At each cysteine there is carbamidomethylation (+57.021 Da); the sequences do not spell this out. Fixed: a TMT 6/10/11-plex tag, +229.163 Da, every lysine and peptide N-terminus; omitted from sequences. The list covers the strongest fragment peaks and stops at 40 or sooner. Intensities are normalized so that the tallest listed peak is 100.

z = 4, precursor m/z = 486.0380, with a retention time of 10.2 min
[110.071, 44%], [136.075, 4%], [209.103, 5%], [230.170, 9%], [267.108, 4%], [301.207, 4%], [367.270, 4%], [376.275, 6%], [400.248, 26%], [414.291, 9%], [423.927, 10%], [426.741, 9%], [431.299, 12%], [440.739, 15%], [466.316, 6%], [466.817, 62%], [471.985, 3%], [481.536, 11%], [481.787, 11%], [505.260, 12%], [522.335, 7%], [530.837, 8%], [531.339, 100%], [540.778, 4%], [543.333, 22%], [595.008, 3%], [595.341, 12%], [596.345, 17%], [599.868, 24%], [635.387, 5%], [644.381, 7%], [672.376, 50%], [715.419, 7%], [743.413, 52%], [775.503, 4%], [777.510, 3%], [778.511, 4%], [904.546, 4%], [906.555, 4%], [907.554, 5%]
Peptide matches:
- AIEEAHEAQKK (0.99)
Calculated mass: 1940.1300 Da | Cleavages seen: 10 of 10 | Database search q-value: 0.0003 | Protein: aldehyde dehydrogenase (NAD(+)) (CTHT_0012800, G0S195) | Measured neutral mass: 1940.123 Da | Residues whose order the peaks leave open: none
Labelled peaks:
[110.071, 44%] "imm H", [136.075, 4%] "?", [209.103, 5%] "AH internal", [230.170, 9%] "intact tag", [267.108, 4%] "HE internal", [301.207, 4%] "b1", [367.270, 4%] "y2++", [376.275, 6%] "y1", [400.248, 26%] "y6+++", [414.291, 9%] "b2", [423.927, 10%] "y7+++", [426.741, 9%] "?", [431.299, 12%] "y3++", [440.739, 15%] "b6++", [466.316, 6%] "?", [466.817, 62%] "y4++", [471.985, 3%] "?", [481.536, 11%] "precursor-H2O++++", [481.787, 11%] "precursor-NH3++++", [505.260, 12%] "b7++", [522.335, 7%] "y5-H2O++", [530.837, 8%] "?", [531.339, 100%] "y5++", [540.778, 4%] "b8++", [543.333, 22%] "b3", [595.008, 3%] "?", [595.341, 12%] "?", [596.345, 17%] "?", [599.868, 24%] "y6++", [635.387, 5%] "y7++", [644.381, 7%] "a4", [672.376, 50%] "b4", [715.419, 7%] "a5", [743.413, 52%] "b5", [775.503, 4%] "?", [777.510, 3%] "?", [778.511, 4%] "?", [904.546, 4%] "?", [906.555, 4%] "?", [907.554, 5%] "?"

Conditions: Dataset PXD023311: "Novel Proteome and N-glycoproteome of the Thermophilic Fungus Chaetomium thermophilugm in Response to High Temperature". The sample was sourced from Thermochaetoides thermophila. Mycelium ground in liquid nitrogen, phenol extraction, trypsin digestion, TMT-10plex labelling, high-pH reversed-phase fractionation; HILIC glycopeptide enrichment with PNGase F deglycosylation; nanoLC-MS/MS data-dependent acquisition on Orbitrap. Proteolysis: trypsin. Acquisition: HCD on Q Exactive Plus.